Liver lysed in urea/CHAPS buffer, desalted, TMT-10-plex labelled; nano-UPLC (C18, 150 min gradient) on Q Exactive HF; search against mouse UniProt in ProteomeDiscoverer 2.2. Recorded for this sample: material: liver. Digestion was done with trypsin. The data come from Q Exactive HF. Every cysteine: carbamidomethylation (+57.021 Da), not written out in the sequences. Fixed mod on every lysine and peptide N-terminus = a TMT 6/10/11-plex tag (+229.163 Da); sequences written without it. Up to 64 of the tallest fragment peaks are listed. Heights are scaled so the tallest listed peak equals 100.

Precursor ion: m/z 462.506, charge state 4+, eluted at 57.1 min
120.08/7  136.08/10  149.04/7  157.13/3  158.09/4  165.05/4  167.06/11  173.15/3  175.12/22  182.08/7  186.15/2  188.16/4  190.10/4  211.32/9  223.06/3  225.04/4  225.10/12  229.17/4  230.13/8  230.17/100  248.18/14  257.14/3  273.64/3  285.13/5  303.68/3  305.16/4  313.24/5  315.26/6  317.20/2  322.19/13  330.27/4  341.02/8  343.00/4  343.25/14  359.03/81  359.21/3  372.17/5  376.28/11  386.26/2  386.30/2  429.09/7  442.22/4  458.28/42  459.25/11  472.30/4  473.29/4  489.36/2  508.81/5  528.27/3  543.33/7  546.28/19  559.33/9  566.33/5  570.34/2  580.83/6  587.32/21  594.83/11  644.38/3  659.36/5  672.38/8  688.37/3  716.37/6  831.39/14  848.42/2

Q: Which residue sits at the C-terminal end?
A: R, arginine.

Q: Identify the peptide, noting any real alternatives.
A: LDEEDKLSHFR [99%]

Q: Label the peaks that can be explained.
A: 175.12 -> y1 | 322.19 -> y2 | 459.25 -> y3 | 230.13 -> y3(2+) | 546.28 -> y4 | 273.64 -> y4(2+) | 659.36 -> y5 | 508.81 -> y6(2+) | 566.33 -> y7(2+) | 343.25 -> b1 | 458.28 -> b2 | 587.32 -> b3 | 716.37 -> b4 | 831.39 -> b5 | 594.83 -> b6(2+) | 158.09 -> y1-NH3 | 305.16 -> y2-NH3 | 442.22 -> y3-NH3 | 528.27 -> y4-H2O | 315.26 -> a1 | 559.33 -> a3 | 688.37 -> a4 | 372.17 -> SHF internal | 120.08 -> immonium F | 230.17 -> intact tag